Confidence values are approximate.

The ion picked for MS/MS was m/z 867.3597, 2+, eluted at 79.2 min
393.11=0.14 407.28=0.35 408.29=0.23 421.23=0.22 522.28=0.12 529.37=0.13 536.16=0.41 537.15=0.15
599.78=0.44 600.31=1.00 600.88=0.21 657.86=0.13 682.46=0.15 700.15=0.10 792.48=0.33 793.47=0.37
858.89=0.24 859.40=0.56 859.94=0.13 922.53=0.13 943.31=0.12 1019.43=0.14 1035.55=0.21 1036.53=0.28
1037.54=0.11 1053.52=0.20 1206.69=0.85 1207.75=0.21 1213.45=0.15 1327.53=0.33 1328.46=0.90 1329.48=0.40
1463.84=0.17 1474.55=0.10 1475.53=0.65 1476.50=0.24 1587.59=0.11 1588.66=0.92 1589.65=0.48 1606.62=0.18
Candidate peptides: {"C(pyrocam)NYDYNENRDFLK": "70%"}
Measured neutral mass: 1732.705 Da
Fragment matches:
393.11=0.14 [a3] 407.28=0.35 [y3] 408.29=0.23 [?] 421.23=0.22 [b3] 522.28=0.12 [y4] 529.37=0.13 [?] 536.16=0.41 [b4] 537.15=0.15 [b4 M+1]
599.78=0.44 [y9^2] 600.31=1.00 [?] 600.88=0.21 [?] 657.86=0.13 [?] 682.46=0.15 [?] 700.15=0.10 [?] 792.48=0.33 [y6] 793.47=0.37 [?]
858.89=0.24 [?] 859.40=0.56 [?] 859.94=0.13 [?] 922.53=0.13 [?] 943.31=0.12 [?] 1019.43=0.14 [?] 1035.55=0.21 [y8] 1036.53=0.28 [?]
1037.54=0.11 [?] 1053.52=0.20 [?] 1206.69=0.85 [?] 1207.75=0.21 [?] 1213.45=0.15 [?] 1327.53=0.33 [b10] 1328.46=0.90 [?] 1329.48=0.40 [?]
1463.84=0.17 [?] 1474.55=0.10 [b11] 1475.53=0.65 [?] 1476.50=0.24 [?] 1587.59=0.11 [b12] 1588.66=0.92 [?] 1589.65=0.48 [?] 1606.62=0.18 [?]

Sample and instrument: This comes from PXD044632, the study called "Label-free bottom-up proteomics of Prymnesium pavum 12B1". The sample is from Prymnesium parvum. Recorded for this sample: strain: 12B1; material: lyophilized cell pellet; extract: tryptic peptides (urea/SDS lysate). Digestion protease: trypsin. The mass spectrometer used was Orbitrap Fusion, with CID as the fragmentation method. Fragment tolerance: 0.5 m/z.